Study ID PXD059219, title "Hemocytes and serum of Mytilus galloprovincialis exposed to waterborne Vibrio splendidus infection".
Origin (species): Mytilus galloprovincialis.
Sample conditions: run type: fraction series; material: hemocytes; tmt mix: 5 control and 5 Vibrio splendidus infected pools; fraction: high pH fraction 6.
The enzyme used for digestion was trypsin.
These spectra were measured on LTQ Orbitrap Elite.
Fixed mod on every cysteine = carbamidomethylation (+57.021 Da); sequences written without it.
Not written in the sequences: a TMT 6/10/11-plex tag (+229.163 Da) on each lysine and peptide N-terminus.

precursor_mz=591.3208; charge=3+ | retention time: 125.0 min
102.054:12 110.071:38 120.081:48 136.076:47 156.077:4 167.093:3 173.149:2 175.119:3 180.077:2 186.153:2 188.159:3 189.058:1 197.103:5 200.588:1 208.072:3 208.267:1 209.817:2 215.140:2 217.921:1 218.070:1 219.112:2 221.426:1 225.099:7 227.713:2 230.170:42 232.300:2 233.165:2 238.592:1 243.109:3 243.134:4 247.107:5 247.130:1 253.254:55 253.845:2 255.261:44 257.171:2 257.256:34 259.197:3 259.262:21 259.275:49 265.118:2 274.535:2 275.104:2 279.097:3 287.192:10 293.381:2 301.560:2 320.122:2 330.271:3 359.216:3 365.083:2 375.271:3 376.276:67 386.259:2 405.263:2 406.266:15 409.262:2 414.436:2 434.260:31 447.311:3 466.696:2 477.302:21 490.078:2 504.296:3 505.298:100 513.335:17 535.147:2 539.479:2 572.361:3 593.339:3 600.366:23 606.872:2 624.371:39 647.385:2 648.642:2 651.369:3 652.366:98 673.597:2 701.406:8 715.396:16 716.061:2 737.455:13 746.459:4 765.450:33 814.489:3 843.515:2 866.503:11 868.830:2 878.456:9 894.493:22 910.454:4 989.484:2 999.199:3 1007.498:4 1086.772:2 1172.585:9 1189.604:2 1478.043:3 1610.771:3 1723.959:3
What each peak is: immonium E = 102.054 | immonium H = 110.071 | immonium F = 120.081 | immonium Y = 136.076 | int(SH-CO) = 197.103 | int(LE-CO) = 215.140 | int(FA) = 219.112 | int(SH) = 225.099 | cleaved tag = 230.170 | int(LE) = 243.134 | y2 2+ = 257.171 | a1 = 259.197 | int(YD) = 279.097 | b1 = 287.192 | y1 = 376.276 | a2 = 406.266 | b2 = 434.260 | a3 = 477.302 | b3 = 505.298 | y2 = 513.335 | y3 = 600.366 | a4 = 624.371 | b4 = 652.366 | y4 = 715.396 | a5 = 737.455 | b5 = 765.450 | a6 = 866.503 | y5 = 878.456 | b6 = 894.493 | y6-H2O = 989.484 | y6 = 1007.498 | b8 = 1172.585
Assignment: GFAFLEYDSHK (confident, 99%)
Elemental formula: C78[13C]8H124N16[15N]2O22
Precursor mass error: +3.3 ppm
Matched intensity: 68%
From protein: Heterogeneous nuclear ribonucleoprotein R (MGAL_10B033442, A0A8B6EPK5)
Residues: 283-293
Species: Mytilus galloprovincialis
Measured neutral mass: 1770.941 Da
Order not fixed by the main ion series: none